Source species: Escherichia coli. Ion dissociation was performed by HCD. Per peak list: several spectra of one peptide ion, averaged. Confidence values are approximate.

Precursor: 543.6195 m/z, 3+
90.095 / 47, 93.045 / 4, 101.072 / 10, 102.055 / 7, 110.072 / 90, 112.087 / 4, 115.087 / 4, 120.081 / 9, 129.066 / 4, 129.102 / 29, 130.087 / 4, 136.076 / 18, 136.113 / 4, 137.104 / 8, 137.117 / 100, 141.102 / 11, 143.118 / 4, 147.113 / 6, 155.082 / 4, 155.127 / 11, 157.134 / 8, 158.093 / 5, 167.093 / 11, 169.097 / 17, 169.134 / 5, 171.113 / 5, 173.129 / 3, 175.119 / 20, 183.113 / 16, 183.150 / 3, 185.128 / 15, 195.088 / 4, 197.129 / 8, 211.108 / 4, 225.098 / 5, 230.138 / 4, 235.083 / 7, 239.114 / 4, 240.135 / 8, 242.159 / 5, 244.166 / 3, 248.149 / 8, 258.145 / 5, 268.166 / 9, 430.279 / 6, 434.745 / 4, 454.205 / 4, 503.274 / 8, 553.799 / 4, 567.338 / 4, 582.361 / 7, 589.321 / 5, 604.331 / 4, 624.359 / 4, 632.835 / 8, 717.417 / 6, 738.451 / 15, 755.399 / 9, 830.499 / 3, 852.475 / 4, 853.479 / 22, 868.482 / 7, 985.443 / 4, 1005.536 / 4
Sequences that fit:
1) LNHSATHLM[Carbamidomethyl]HAALR: 80%
2) LNHSATHLMH[Carbamidomethyl]AALR: 15%
Protein: Alanine--tRNA ligase (alaS, P00957)
Protein positions: 562-575
Protein's organism: Escherichia coli
Peak labels for the first candidate:
110.07,immonium H
175.12,y1+
755.40,y6+
632.84,y11++
503.27,y8++
868.48,y7+
430.28,y4+
589.32,y10++
158.09,y1-NH3+
211.11,b2-NH3+
567.34,y5+
434.75,y7++
112.09,immonium R-NH3
553.80,y9++
1005.54,y8+